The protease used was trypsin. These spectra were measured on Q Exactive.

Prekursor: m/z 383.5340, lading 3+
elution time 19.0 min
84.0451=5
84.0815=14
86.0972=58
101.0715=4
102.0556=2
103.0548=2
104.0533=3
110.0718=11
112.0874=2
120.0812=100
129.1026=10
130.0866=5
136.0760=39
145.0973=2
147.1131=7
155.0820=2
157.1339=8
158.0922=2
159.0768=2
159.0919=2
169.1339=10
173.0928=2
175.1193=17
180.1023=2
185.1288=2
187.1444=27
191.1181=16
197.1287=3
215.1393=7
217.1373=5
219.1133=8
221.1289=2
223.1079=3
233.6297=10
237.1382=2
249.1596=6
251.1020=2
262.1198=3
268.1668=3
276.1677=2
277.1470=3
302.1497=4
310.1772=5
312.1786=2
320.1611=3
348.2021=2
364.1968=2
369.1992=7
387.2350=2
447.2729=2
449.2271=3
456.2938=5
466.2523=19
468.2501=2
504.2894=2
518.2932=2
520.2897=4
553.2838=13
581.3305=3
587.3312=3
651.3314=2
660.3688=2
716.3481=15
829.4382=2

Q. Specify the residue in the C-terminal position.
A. The residue is arginine (R).

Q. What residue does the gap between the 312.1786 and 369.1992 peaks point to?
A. The distance between the peaks is 57.0206, which fits the residue mass of glycine (G), 57.0215.

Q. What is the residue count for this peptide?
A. Number of residues: 10.

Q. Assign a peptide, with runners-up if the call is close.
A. FATLYSPGHR (confidence 99%)

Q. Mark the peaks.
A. 86.0972: immonium L/I; 110.0718: immonium H; 112.0874: immonium R-NH3; 120.0812: immonium F; 136.0760: immonium Y; 145.0973: internal AT-CO; 155.0820: internal PG; 158.0922: y1-NH3; 173.0928: internal AT; 175.1193: y1; 187.1444: internal TL-CO; 191.1181: a2; 197.1287: internal TL-H2O; 215.1393: internal TL; 219.1133: b2; 223.1079: internal YS-CO; 233.6297: y4++; 251.1020: internal YS; 277.1470: y5++; 302.1497: b3-H2O; 312.1786: y2; 320.1611: b3; 369.1992: y3; 449.2271: y4-NH3; 466.2523: y4; 553.2838: y5; 716.3481: y6; 829.4382: y7

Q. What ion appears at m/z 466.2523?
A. m/z 466.2523 corresponds to y4, i.e. the last 4 residues (PGHR), charge 1+.

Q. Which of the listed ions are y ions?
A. y1, y2, y3, y4, y5, y6 and y7.

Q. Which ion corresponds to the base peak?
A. m/z 120.0812 = immonium F; the immonium ion of phenylalanine.